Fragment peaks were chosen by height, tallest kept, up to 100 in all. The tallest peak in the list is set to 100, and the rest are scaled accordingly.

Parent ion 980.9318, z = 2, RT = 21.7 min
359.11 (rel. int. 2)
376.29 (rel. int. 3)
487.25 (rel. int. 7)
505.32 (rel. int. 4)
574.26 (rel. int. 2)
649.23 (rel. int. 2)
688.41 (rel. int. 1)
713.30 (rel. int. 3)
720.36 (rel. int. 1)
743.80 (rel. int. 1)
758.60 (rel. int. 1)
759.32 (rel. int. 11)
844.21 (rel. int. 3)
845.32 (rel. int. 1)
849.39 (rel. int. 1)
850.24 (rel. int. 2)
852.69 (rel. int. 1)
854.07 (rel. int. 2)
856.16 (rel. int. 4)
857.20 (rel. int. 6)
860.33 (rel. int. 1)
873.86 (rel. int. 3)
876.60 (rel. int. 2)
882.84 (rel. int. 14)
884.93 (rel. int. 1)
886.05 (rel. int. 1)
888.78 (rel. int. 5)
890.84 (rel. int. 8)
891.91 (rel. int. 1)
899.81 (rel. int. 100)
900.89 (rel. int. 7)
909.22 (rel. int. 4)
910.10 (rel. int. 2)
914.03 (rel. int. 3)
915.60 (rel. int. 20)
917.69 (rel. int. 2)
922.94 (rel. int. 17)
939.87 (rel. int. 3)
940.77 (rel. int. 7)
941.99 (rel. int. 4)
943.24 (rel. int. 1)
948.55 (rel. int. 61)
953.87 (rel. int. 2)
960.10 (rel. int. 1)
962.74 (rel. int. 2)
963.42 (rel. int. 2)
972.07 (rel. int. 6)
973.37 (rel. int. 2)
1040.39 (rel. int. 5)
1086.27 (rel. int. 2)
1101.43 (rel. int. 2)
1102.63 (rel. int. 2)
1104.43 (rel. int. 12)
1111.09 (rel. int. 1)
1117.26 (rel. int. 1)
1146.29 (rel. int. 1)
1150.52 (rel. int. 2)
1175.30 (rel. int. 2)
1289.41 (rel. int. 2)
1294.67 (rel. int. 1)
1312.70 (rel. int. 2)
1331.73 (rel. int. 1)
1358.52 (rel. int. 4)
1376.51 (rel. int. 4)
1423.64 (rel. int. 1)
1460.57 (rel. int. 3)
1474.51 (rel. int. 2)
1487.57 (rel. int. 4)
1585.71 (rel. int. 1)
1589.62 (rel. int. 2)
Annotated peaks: b1 (359.11), y1 (376.29), y2 (505.32), y4-H3PO4 (688.41), b4 (713.30), y5-H3PO4 (759.32), p-H2O++ (972.07), b7 (1104.43), y8-H3PO4 (1150.52), b10-H3PO4 (1358.52), y10-H3PO4 (1376.51), b11-H3PO4 (1487.57)
Peptide matches:
1. [TMT6plex]-EQPEM[Oxidation]EDANS[Phospho]EK[TMT6plex] (prob. 0.99)
Mods: a TMT 6/10/11-plex tag on the N-terminus, oxidation on M5, phosphorylation on S10 and a TMT 6/10/11-plex tag on K12
Theoretical neutral mass: 1959.8538 Da
Cleavages seen: 5 of 11
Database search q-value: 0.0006
Protein: Serine/threonine-protein kinase PRP4 homolog (PRP4K, Q13523)
Protein's organism: Homo sapiens
Residues whose order the peaks leave open: Q2-E4, M5-D7, A8-S10

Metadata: Material from Homo sapiens was analysed. Conditions of this sample: strain: HEK293T; material: cells; extract: phosphopeptide enrichment (Fe-NTA); fraction: 1. The protease here was trypsin. Spectra were recorded on Orbitrap Fusion Lumos using CID fragmentation. The fragment scans are low resolution (about ±0.5 m/z).